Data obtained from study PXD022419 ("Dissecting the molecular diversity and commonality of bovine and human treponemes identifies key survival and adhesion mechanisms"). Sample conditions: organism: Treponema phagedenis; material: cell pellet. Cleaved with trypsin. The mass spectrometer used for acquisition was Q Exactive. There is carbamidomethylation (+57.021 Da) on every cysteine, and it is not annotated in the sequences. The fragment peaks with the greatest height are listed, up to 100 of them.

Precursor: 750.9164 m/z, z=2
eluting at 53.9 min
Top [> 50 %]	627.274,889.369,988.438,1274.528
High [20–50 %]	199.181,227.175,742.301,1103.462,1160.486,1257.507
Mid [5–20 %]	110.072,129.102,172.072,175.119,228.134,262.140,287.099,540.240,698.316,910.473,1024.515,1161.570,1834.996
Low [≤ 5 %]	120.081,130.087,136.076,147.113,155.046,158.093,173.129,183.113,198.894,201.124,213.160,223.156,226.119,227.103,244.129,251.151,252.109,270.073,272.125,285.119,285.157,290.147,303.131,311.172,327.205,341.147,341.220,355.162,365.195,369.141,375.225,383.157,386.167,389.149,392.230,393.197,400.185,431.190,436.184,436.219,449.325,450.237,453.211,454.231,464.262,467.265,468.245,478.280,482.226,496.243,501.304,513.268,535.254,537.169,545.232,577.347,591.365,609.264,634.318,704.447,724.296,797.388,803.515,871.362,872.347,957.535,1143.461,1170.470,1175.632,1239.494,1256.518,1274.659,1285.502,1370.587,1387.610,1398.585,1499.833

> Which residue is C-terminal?
Lysine, i.e. K.

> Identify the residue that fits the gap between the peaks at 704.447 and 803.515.
Observed 99.068, residue mass 99.068, matched to valine (V).

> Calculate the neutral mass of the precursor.
The neutral mass is 1499.818 Da, from (m/z − 1.00728) × 2.

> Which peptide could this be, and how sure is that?
1) ILLHNLVYCLDK (99%)

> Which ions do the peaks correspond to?
147.11 y1 | 262.14 y2 | 375.23 y3 | 535.25 y4 | 698.32 y5 | 797.39 y6 | 910.47 y7 | 1024.52 y8 | 1161.57 y9 | 1274.66 y10 | 227.18 b2 | 591.37 b5 | 704.45 b6 | 803.52 b7 | 129.10 y1-H2O | 130.09 y1-NH3 | 244.13 y2-H2O | 199.18 a2 | 327.21 int(NLV) | 365.20 int(LHN) | 389.15 int(CLD) | 464.26 int(HNLV) | 478.28 int(LLHN) | 110.07 imm H | 136.08 imm Y
Further peaks fit a co-eluting peptide: LLNGDVFDSSYDR (2+, m/z 750.85): 175.12 y1 | 290.15 y2 | 341.22 b3 | 453.21 y3 | 513.27 b5 | 540.24 y4 | 627.27 y5 | 742.30 y6 | 889.37 y7 | 988.44 y8 | 1103.46 y9 | 1160.49 y10 | 1274.53 y11 | 1387.61 y12